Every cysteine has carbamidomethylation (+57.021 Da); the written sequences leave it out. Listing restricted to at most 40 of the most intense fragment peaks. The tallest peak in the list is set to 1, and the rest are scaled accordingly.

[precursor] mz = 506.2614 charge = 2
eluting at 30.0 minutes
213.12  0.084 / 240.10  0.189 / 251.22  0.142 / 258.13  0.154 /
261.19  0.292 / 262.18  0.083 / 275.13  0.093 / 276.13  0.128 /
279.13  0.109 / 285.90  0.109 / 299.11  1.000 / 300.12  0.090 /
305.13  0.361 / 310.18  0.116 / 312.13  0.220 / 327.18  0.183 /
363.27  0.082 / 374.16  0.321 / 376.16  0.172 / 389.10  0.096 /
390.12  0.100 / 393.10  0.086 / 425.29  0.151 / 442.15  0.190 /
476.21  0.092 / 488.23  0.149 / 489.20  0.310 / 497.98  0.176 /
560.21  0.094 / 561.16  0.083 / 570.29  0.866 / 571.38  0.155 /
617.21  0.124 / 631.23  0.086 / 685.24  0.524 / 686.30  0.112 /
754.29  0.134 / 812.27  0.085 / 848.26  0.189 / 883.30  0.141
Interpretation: YYDPVLNK
Est. probability: 99%
Competing matches: none
Mods: none
From protein: Polyketide synthase PksL (pksL, Q05470)
Location: 2918-2925
Protein's organism: Bacillus subtilis
Observed mass: 1010.508 Da
Order not fixed by the main ion series: P4-V5, N7-K8
Peak identities: y2 261.19 | y5^2 285.90 | a2 299.11 | b2 327.18 | y3 374.16 | b3 442.15 | y5 570.29 | y5 M+1 571.38 | y6 685.24 | y6 M+1 686.30 | y7 or b7-NH3 848.26

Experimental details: Source species: Bacillus subtilis subsp. subtilis NCIB 3610 = ATCC 6051 = DSM 10. Conditions of this sample: strain: NCIB 3610; material: pellicle biofilm cells; time: 32 h. Cleavage enzyme: trypsin. How were the ions fragmented? By HCD. Fragments were measured at unit resolution, so match them within 0.5 m/z.